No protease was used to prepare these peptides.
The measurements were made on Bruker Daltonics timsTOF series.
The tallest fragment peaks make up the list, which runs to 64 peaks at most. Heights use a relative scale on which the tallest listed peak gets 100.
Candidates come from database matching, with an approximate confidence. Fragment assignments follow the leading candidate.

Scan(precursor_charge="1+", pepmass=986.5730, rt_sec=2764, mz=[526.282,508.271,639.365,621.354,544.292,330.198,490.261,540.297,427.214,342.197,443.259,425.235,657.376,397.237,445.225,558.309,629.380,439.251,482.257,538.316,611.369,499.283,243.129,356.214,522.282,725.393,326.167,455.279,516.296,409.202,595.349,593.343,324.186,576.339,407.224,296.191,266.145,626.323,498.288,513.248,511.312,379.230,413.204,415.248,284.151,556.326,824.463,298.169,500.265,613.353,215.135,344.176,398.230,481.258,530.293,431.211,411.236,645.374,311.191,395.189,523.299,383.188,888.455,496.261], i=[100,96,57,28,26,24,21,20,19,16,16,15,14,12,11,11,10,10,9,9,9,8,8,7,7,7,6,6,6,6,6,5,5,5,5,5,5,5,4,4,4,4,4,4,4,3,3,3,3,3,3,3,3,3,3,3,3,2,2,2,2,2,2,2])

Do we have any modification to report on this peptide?
None.

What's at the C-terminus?
L/I = leucine or isoleucine.

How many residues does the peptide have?
Residues: 9.

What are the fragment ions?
{"a2": 215.135, "b2": 243.129, "y3": 330.198, "b3": 342.197, "int(IVTT)": 415.248, "b4-H2O": 425.235, "a5": 516.296, "b5-H2O": 526.282, "b5": 544.292, "a6": 629.380, "b6-H2O": 639.365, "y6": 645.374, "b6": 657.376}

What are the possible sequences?
EIVTTIPTI [firm, 99%]

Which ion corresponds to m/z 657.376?
m/z 657.376 is due to b6, that is, the first 6 residues (EIVTTI), charge 1+.

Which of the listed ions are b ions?
b2, b3, b5 and b6.